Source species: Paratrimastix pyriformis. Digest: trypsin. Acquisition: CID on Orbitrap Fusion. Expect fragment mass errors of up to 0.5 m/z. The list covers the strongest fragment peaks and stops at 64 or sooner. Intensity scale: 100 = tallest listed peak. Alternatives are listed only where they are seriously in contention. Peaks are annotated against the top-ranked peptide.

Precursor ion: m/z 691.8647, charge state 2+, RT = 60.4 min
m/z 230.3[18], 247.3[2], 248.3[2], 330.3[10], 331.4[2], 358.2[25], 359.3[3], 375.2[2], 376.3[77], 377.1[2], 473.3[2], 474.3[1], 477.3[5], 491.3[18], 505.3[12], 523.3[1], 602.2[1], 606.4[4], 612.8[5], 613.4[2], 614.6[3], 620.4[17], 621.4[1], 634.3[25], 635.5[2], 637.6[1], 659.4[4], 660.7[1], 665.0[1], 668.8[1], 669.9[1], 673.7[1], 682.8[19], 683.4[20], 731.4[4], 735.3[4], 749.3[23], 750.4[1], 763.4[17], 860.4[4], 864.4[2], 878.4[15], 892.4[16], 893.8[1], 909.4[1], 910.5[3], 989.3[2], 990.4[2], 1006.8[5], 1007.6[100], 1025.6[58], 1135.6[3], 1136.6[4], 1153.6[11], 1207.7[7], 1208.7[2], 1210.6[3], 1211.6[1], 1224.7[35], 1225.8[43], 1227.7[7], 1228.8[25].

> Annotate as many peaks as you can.
1007.6	b6
376.3	y1
1025.6	y6
634.3	b3
358.2	b1
749.3	y4
682.8	prec-18^2
491.3	y2
763.4	b4
620.4	y3
892.4	b5
878.4	y5
505.3	b2
330.3	a1
477.3	a2
606.4	a3
860.4	y5-18
735.3	a4
731.4	y4-18
635.5	b3+i
864.4	a5
377.1	y1+i
750.4	y4+i
621.4	y3+i

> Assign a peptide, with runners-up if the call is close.
- (tmt)-QFEEEDK(tmt), confident, 99%

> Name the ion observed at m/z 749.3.
mz=749.3; ion=y4; description=the last 4 residues (EEDK), charge 1+